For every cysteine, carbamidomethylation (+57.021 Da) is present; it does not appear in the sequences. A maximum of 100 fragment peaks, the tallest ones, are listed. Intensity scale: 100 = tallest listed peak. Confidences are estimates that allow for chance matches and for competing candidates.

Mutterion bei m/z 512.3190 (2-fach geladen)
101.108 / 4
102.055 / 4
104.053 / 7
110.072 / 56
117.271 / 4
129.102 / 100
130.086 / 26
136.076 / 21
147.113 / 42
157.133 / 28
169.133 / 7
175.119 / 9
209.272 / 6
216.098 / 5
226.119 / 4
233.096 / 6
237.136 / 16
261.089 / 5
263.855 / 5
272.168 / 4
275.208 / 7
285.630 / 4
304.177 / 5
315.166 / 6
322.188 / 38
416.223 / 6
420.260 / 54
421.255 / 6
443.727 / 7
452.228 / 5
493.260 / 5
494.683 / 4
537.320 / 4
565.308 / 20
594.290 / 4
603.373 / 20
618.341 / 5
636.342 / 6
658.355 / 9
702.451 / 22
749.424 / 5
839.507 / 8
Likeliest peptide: ALHVTNIKK
Match probability: 99%
PTMs: none
Share of listed intensity explained: 76%
Cleavages seen: 6 of 8
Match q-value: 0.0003
From protein: Insulin-like growth factor-binding protein 1 (IGFBP1, P08833)
Protein positions: 163-171
Organism: Homo sapiens
Measured neutral mass: 1022.623 Da
Peak identities: y1 +K 147.113; y2 +K 275.208; y5 +TNI 603.373; y6 +V 702.451; y7 +H 839.507; y7^2+ 420.260; b3 +ALH 322.188; b4 +V 421.255; b6 +TN 636.342; b7 +I 749.424; y1-H2O 129.102; y1-NH3 130.086; b3-H2O 304.177; b6-H2O 618.341; a2 157.133; int. TN 216.098; int. HV 237.136; int. VTN 315.166; int. HVTN 452.228; imm K 101.108; imm H 110.072

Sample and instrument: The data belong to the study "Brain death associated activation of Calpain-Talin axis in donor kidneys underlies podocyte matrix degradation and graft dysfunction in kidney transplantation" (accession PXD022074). The sample was prepared from Homo sapiens. Cleaved with trypsin. MS instrument: Q Exactive HF.